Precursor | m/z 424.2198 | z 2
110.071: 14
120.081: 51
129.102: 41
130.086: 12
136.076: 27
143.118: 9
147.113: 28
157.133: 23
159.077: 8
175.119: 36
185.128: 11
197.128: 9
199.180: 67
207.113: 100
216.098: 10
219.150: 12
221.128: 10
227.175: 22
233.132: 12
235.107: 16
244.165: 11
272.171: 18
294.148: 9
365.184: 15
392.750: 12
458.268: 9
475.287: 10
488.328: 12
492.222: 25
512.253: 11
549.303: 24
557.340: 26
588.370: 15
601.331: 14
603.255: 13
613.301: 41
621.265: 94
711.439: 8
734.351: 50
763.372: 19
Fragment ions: 175.119 y1, 199.180 a2, 227.175 b2, 492.222 y4, 603.255 y5-H2O, 621.265 y5, 734.351 y6
Top hit: ILEMADR, probability 0.85; LLEQC[Carbamidomethyl]GK, probability 0.05
Formula: C35H62N10O12S | Calculated mass: 846.4269 Da | Matched intensity: 32% | Neutral mass: 846.425 Da | Stretches of unproven order: M4-D6

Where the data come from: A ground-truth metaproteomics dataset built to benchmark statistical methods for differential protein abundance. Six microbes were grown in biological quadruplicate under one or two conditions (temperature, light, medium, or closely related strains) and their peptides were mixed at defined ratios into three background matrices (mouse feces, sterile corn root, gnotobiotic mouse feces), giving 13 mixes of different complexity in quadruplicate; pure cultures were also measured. The proteins had been digested by trypsin. Instrument and fragmentation method: Orbitrap Exploris 480, HCD.